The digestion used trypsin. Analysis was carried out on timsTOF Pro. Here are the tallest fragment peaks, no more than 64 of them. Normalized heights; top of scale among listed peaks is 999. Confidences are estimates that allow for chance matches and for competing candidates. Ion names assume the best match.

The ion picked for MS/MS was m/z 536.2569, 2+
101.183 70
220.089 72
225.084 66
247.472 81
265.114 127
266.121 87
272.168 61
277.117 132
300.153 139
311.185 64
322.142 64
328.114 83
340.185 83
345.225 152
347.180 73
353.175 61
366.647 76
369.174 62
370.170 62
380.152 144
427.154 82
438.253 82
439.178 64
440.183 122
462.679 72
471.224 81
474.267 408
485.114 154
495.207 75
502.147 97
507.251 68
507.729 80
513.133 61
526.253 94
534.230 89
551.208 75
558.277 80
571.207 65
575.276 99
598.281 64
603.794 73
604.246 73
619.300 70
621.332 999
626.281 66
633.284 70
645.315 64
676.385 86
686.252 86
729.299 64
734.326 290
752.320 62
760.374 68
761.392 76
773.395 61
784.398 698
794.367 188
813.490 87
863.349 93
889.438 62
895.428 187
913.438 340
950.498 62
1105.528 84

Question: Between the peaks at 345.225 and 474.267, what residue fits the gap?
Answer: Here the gap is 129.042, a match for glutamate (E) with its residue mass of 129.043.

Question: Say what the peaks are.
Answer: y3 345.225, y4 474.267, y5 621.332, y6 784.398, y7 913.438, y7-H2O 895.428, int ELG 300.153, int EYF 440.183

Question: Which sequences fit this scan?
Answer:
1. ASEYFELGR	very strong

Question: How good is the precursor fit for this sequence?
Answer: Error -3.8 ppm vs. calculated m/z 536.2589.